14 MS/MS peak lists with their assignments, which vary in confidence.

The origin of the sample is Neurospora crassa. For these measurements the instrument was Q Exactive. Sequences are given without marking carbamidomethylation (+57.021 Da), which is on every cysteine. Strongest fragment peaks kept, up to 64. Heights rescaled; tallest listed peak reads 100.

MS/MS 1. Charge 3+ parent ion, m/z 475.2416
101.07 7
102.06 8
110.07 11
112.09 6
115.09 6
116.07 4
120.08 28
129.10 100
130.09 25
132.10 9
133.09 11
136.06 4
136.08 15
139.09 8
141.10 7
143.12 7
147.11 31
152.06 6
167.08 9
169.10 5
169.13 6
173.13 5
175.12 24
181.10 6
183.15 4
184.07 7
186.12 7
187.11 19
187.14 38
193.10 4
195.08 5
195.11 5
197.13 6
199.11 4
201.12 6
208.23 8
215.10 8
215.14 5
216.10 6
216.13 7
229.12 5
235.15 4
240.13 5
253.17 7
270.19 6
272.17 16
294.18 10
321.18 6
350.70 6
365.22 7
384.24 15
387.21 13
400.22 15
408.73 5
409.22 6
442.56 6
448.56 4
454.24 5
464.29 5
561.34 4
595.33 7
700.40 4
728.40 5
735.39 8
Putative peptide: IRNPNTS[Phospho]PVAFK
Probability correct: 85%
Other possibilities: IRNPNT[Phospho]SPVAFK (10%)
The fragments leave the site open.
Explained intensity: 38%; Bonds covered: 8 of 11
Explained peaks under the best match:
m/z 147.11: y1 +K
m/z 294.18: y2 +F
m/z 365.22: y3 +A
m/z 464.29: y4 +V
m/z 561.34: y5 +P
m/z 270.19: b2 +IR
m/z 384.24: b3 +N
m/z 595.33: b5 +PN
m/z 129.10: y1-H2O
m/z 130.09: y1-NH3
m/z 253.17: b2-NH3
m/z 112.09: immonium R-NH3
m/z 120.08: immonium F

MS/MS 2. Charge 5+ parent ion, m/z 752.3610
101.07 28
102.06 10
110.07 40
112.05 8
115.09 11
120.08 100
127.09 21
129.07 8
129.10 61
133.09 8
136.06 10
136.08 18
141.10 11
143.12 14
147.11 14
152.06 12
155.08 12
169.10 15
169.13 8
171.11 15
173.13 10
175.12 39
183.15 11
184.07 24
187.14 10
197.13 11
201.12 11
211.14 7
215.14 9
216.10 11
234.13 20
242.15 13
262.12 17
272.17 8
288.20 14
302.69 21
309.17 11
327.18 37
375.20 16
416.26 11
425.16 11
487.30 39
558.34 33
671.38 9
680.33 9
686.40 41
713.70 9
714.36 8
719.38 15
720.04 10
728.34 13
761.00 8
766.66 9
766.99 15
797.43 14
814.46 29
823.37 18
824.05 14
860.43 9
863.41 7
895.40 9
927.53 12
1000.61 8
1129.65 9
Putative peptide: no confident match

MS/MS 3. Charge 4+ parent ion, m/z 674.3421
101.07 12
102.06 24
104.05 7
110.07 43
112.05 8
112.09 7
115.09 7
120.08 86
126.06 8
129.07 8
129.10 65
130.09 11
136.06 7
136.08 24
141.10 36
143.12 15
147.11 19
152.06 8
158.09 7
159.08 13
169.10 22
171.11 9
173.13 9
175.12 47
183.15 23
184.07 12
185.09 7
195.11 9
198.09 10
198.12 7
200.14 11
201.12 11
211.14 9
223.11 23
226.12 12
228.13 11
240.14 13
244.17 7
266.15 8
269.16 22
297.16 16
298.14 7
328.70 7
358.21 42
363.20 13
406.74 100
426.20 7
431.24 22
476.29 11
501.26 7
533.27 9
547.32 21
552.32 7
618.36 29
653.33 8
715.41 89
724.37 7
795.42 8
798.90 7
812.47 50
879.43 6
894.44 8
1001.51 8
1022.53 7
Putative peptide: AGS[Phospho]VENLAALLHMHSTAVPPAALTSR
Probability correct: 90%
Other possibilities: AGSVENLAALLHMHS[Phospho]TAVPPAALTSR (5%)
The fragments leave the site open.
Explained intensity: 57%; Bonds covered: 8 of 25
Explained peaks under the best match:
m/z 175.12: y1 +R
m/z 363.20: y3 +TS
m/z 476.29: y4 +L
m/z 547.32: y5 +A
m/z 618.36: y6 +A
m/z 715.41: y7 +P
m/z 358.21: y7++
m/z 812.47: y8 +P
m/z 406.74: y8++
m/z 129.07: b2 +AG
m/z 158.09: y1-NH3
m/z 198.09: b3-H3PO4
m/z 297.16: b4-H3PO4
m/z 426.20: b5-H3PO4
m/z 653.33: b7-H3PO4
m/z 101.07: a2
m/z 141.10: internal PA-CO
m/z 143.12: internal AV-CO
m/z 169.10: internal PA
m/z 171.11: internal AV
m/z 195.11: internal PP
m/z 200.14: internal NL-CO
m/z 228.13: internal NL
m/z 240.14: internal PAA
m/z 266.15: internal PPA
m/z 102.06: immonium E
m/z 104.05: immonium M
m/z 110.07: immonium H
m/z 112.09: immonium R-NH3

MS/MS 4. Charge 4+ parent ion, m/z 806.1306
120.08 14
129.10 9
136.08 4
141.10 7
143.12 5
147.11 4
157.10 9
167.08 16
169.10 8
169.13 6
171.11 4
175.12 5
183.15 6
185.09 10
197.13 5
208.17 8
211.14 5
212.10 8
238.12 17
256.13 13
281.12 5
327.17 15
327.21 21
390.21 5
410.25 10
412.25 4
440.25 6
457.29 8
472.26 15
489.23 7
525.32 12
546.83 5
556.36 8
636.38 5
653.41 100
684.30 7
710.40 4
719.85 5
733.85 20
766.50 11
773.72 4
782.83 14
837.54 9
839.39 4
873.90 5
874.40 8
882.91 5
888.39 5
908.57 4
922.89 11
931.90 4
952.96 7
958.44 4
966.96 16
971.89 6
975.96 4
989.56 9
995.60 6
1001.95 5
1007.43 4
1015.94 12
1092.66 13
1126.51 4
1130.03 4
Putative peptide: no reliable match

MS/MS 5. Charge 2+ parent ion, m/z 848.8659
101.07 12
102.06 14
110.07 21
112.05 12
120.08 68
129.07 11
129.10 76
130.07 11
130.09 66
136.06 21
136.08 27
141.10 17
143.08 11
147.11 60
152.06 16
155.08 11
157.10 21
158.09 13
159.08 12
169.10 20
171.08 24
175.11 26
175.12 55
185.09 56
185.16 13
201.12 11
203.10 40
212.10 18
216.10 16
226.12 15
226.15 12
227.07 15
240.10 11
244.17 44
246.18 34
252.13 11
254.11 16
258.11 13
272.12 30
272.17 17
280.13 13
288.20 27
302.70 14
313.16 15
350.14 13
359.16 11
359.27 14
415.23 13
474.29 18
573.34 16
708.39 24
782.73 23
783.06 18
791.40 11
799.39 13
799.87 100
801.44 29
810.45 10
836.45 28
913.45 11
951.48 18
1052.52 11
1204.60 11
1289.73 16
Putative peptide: TTSSTS[Phospho]TDGASFDIVK
Probability correct: 30%
Other possibilities: TTSST[Phospho]STDGASFDIVK (25%); TTSS[Phospho]TSTDGASFDIVK (20%); TTS[Phospho]STSTDGASFDIVK (20%)
The fragments leave the site open.
Explained peaks under the best match:
m/z 147.11: y1 +K
m/z 246.18: y2 +V
m/z 359.27: y3 +I
m/z 474.29: y4 +D
m/z 708.39: y6 +SF
m/z 836.45: y8 +GA
m/z 951.48: y9 +D
m/z 1052.52: y10 +T
m/z 203.10: b2 +TT
m/z 129.10: y1-H2O
m/z 130.09: y1-NH3
m/z 185.09: b2-H2O
m/z 272.12: b3-H2O
m/z 359.16: b4-H2O
m/z 175.11: a2
m/z 101.07: internal GA-CO
m/z 129.07: internal GA
m/z 159.08: internal AS
m/z 216.10: internal GAS
m/z 350.14: internal SFD
m/z 120.08: immonium F

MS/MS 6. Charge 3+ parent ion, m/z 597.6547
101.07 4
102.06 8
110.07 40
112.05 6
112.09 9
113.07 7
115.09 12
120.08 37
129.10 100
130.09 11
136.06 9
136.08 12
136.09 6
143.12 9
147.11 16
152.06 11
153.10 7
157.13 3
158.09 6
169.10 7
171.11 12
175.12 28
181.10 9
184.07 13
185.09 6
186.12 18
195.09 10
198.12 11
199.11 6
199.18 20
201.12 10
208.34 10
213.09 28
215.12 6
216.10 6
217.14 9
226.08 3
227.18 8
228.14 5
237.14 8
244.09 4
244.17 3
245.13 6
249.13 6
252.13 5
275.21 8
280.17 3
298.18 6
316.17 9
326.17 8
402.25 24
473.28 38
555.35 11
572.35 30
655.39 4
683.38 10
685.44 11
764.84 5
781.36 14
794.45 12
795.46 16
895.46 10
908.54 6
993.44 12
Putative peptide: no reliable match

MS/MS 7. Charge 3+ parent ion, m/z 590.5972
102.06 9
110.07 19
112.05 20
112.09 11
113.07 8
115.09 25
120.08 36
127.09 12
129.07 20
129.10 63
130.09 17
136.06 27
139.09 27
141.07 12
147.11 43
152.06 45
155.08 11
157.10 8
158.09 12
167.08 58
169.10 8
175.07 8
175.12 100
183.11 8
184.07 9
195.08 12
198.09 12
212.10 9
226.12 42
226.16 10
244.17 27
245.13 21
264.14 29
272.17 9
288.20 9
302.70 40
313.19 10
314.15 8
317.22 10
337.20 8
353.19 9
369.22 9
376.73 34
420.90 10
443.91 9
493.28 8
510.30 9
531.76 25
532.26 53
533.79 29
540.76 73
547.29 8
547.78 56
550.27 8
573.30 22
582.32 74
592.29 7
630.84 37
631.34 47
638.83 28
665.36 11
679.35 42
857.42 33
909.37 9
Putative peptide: FPS[Phospho]PPSSAS[Phospho]PNRPLR
Probability correct: 45%
Other possibilities: FPS[Phospho]PPS[Phospho]SASPNRPLR (35%); FPS[Phospho]PPSS[Phospho]ASPNRPLR (20%)
The fragments leave the site open.
Explained peaks under the best match:
m/z 175.12: y1 +R
m/z 288.20: y2 +L
m/z 376.73: y6++
m/z 245.13: b2 +FP
m/z 158.09: y1-NH3
m/z 533.79: y10-H3PO4++
m/z 582.32: y11-H3PO4++
m/z 630.84: y12-H3PO4++
m/z 314.15: b3-H3PO4
m/z 112.09: immonium R-NH3
m/z 120.08: immonium F
m/z 631.34: y12-H3PO4++ isotope

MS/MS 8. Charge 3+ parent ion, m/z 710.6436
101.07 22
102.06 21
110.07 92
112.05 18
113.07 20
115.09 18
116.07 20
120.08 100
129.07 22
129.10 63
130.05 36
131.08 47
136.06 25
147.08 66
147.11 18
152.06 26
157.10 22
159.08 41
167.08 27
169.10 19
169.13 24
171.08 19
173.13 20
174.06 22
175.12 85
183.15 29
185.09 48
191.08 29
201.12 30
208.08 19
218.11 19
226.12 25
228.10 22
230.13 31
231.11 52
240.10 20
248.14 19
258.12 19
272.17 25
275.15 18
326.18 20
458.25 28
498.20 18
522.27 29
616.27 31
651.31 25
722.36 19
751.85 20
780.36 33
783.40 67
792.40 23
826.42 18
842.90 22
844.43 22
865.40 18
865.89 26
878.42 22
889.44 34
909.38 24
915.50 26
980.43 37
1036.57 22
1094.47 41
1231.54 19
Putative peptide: unidentified

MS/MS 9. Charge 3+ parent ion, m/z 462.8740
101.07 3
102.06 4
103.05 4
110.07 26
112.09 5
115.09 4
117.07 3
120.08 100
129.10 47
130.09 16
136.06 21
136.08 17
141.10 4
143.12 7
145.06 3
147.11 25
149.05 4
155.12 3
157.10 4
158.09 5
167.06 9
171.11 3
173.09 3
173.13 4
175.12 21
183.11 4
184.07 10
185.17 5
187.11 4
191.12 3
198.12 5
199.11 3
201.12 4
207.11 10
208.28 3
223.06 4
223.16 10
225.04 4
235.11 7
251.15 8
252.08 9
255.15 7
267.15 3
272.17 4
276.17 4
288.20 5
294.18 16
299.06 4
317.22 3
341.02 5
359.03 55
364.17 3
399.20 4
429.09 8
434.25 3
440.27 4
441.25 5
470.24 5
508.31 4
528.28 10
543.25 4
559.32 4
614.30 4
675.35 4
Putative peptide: SGSKS[Phospho]GGAFSFFK
Probability correct: 50%
Other possibilities: SGS[Phospho]KSGGAFSFFK (40%); S[Phospho]GSKSGGAFSFFK (5%)
The fragments leave the site open.
Explained peaks under the best match:
m/z 147.11: y1 +K
m/z 294.18: y2 +F
m/z 441.25: y3 +F
m/z 528.28: y4 +S
m/z 675.35: y5 +F
m/z 145.06: b2 +SG
m/z 129.10: y1-H2O
m/z 130.09: y1-NH3
m/z 276.17: y2-H2O
m/z 543.25: b7-H3PO4
m/z 614.30: b8-H3PO4
m/z 117.07: a2
m/z 120.08: immonium F

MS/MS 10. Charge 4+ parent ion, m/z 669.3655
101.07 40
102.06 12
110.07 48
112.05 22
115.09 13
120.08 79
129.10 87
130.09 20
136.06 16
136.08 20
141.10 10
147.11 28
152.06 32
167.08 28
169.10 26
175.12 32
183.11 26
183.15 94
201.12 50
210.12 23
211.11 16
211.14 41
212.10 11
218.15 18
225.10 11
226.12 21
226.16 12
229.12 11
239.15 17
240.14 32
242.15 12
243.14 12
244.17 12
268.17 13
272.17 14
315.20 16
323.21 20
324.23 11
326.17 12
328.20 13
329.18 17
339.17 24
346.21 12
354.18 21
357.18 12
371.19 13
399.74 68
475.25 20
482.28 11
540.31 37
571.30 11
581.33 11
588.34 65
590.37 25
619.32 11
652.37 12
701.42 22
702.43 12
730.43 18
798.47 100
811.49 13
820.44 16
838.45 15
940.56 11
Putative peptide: no reliable match

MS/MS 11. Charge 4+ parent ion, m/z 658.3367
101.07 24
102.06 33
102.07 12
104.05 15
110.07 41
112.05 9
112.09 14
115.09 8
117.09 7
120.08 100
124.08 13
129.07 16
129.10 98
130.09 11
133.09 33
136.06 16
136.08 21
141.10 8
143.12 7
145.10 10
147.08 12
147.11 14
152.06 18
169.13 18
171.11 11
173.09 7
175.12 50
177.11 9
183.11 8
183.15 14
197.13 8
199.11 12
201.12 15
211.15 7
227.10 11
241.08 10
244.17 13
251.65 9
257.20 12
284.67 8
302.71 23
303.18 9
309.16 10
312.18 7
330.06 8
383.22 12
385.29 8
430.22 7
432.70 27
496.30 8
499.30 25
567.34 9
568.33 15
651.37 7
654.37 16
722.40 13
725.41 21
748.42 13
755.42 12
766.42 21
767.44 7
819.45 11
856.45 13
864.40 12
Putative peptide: none found

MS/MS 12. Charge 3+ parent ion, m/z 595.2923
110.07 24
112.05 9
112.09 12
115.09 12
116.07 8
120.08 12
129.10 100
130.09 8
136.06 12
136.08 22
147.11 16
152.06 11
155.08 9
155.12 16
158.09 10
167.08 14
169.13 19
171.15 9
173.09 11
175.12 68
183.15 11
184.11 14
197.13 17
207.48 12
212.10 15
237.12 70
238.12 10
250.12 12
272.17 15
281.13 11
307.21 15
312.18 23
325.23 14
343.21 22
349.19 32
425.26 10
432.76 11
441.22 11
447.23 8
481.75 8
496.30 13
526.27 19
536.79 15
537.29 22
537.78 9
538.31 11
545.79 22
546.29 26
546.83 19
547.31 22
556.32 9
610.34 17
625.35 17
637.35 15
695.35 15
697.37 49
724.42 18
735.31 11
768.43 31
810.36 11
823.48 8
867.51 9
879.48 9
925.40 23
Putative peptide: TNRS[Phospho]PVKVVVNS[Phospho]PAR
Probability correct: 85%
Other possibilities: T[Phospho]NRSPVKVVVNS[Phospho]PAR (10%)
The fragments leave the site open.
Explained intensity: 20%; Bonds covered: 4 of 14
Explained peaks under the best match:
m/z 175.12: y1 +R
m/z 343.21: y3 +PA
m/z 735.31: b6
m/z 481.75: b8++ +KV
m/z 158.09: y1-NH3
m/z 526.27: y5-H3PO4
m/z 625.35: y6-H3PO4
m/z 724.42: y7-H3PO4
m/z 823.48: y8-H3PO4
m/z 441.22: b4-H3PO4
m/z 637.35: b6-H3PO4
m/z 432.76: b8-H3PO4++
m/z 112.09: immonium R-NH3

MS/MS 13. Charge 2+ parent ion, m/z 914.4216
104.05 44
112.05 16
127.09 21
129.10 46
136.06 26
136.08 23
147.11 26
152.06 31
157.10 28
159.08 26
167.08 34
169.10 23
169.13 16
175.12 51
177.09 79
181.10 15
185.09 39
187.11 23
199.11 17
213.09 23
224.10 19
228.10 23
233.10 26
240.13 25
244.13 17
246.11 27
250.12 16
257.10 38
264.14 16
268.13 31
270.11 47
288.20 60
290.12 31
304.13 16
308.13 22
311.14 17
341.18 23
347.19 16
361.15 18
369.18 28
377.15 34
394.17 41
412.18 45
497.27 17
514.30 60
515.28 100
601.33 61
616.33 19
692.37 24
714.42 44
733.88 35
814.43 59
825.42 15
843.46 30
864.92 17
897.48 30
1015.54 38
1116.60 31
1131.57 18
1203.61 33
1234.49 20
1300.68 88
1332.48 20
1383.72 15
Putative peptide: SGTTT[Phospho]PSTTAELSPEIR
Probability correct: 95%
Explained intensity: 31%; Bonds covered: 11 of 16
Explained peaks:
m/z 175.12: y1 +R
m/z 288.20: y2 +I
m/z 514.30: y4 +PE
m/z 601.33: y5 +S
m/z 714.42: y6 +L
m/z 843.46: y7 +E
m/z 1015.54: y9 +TA
m/z 1116.60: y10 +T
m/z 1203.61: y11 +S
m/z 1300.68: y12 +P
m/z 246.11: b3 +SGT
m/z 497.27: y4-NH3
m/z 897.48: y8-NH3
m/z 1383.72: y13-H3PO4
m/z 692.37: y13-H3PO4++
m/z 228.10: b3-H2O

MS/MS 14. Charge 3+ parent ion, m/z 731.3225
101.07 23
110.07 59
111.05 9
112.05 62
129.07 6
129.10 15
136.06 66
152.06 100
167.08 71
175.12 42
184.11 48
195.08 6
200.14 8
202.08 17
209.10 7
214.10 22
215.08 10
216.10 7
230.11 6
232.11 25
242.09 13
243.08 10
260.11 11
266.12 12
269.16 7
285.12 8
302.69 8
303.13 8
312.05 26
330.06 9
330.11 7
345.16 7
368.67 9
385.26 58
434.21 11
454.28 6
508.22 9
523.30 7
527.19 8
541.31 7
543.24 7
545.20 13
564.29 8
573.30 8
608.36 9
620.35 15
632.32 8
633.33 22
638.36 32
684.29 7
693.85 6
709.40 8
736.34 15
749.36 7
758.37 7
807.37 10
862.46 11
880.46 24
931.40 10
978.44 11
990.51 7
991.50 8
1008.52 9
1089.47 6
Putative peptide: QMSNTQSTAHQGNAPSS[Phospho]PLR
Probability correct: 95%
Explained intensity: 38%; Bonds covered: 5 of 19
Explained peaks:
m/z 175.12: y1 +R
m/z 385.26: y3 +PL
m/z 736.34: y6 +PSS[Phospho]
m/z 368.67: y6++
m/z 978.44: y9 +GNA
m/z 260.11: b2 +QM
m/z 454.28: y4-H3PO4
m/z 541.31: y5-H3PO4
m/z 638.36: y6-H3PO4
m/z 709.40: y7-H3PO4
m/z 880.46: y9-H3PO4
m/z 1008.52: y10-H3PO4
m/z 1089.47: y10-NH3
m/z 573.30: y11-H3PO4++
m/z 242.09: b2-H2O
m/z 243.08: b2-NH3
m/z 330.11: b3-NH3
m/z 545.20: b5-NH3
m/z 931.40: b9-H2O
m/z 684.29: b13-H2O++
m/z 101.07: a1
m/z 232.11: a2
m/z 285.12: internal SNT-H2O
m/z 303.13: internal SNT
m/z 110.07: immonium H